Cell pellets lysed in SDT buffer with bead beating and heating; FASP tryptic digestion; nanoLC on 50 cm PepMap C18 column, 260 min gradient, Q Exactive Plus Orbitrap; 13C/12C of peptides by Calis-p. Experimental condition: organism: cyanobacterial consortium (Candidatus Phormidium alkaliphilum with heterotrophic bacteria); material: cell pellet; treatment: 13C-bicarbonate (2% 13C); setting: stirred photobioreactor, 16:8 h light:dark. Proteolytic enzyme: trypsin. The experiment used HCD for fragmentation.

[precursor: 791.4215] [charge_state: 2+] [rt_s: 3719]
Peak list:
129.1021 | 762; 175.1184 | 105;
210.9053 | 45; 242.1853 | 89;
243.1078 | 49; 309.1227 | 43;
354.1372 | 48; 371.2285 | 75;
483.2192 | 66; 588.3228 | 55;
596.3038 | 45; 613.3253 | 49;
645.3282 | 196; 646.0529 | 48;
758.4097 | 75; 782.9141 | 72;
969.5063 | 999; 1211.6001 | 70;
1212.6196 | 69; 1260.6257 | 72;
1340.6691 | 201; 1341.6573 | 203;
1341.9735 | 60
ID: no reliable match